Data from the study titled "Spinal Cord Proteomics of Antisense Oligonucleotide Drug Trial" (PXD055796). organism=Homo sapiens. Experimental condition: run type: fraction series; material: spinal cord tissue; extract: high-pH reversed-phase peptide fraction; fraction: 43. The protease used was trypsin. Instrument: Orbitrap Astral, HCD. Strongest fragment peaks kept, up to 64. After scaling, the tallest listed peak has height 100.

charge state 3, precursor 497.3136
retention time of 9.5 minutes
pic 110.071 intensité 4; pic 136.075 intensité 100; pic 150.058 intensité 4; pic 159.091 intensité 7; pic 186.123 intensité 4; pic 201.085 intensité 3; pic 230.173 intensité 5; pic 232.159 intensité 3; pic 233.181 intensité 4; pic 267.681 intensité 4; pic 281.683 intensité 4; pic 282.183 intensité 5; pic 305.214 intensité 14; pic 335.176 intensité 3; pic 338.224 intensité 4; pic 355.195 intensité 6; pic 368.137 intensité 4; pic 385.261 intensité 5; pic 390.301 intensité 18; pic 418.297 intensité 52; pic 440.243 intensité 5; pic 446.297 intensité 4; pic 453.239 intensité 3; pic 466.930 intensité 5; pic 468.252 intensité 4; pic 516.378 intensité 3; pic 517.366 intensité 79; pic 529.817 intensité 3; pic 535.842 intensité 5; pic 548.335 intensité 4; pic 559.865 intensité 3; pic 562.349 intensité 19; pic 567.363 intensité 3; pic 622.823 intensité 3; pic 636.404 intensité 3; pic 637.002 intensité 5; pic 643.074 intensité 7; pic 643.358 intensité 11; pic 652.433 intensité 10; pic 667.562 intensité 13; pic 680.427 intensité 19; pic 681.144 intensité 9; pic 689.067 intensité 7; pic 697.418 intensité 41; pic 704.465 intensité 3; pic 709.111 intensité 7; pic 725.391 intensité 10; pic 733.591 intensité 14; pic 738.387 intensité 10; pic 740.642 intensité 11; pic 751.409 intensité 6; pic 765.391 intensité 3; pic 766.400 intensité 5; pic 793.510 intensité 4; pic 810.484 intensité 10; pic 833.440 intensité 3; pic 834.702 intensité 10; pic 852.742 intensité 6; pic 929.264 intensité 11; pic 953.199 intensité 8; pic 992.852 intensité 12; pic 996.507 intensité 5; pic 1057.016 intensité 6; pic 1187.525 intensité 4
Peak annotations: 136.075 -> immonium Y, 267.681 -> y2^2+, 305.214 -> cleaved tag, 390.301 -> a1, 418.297 -> b1, 517.366 -> b2, 652.433 -> a3, 680.427 -> b3, 697.418 -> y3, 793.510 -> b4
Top candidate: [+304.2071]-IVYLYT[-18.0106]K[+304.2071], 90%
Calculated mass: 1488.9201 Da; Mass error: -0.8 ppm; Intensity explained: 51%; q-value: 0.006; From protein: Large ribosomal subunit protein eL34 (RPL34, P49207); Protein positions: 30-36; Neutral mass: 1488.919 Da; Order not shown by the fragments: T6-K7